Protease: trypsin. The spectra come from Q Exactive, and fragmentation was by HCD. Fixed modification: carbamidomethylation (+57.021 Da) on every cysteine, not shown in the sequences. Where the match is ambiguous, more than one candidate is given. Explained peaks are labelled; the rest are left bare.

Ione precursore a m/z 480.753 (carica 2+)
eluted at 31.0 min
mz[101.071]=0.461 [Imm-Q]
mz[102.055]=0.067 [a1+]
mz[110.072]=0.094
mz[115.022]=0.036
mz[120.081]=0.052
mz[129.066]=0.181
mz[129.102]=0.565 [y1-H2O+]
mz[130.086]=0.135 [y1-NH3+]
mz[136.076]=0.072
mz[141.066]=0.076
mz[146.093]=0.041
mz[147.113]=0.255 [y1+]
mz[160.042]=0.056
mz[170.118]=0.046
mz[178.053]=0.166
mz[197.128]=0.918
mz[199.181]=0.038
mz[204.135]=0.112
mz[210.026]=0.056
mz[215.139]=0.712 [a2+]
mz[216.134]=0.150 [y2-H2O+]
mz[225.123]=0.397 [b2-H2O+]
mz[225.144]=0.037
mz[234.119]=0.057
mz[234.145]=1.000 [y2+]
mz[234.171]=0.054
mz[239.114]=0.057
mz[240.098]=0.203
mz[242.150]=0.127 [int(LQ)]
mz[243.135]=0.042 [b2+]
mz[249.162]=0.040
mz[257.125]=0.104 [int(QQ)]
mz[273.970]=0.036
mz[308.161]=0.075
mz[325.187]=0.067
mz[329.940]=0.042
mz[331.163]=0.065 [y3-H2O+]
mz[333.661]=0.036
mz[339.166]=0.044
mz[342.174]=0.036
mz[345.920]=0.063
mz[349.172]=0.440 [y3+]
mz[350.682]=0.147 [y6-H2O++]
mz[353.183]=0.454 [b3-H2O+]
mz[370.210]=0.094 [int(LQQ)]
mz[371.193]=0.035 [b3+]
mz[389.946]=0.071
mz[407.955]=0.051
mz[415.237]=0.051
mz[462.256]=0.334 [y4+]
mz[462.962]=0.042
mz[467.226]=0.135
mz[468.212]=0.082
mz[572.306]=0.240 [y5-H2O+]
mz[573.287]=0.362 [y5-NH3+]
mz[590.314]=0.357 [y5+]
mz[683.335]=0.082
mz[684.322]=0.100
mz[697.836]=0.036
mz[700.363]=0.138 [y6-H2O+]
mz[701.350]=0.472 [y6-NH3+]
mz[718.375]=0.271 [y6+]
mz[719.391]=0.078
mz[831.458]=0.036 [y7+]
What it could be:
1) ELQQLDSK - near certain
PTMs: none; Monoisotopic mass: 959.4924 Da; Share of listed intensity explained: 68%; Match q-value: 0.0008; Protein: Signal transducer and activator of transcription 1-alpha/beta (STAT1, P42224); Observed mass: 959.491 Da; Peptide ends: one end was not made by the enzyme; Residues whose order the peaks leave open: none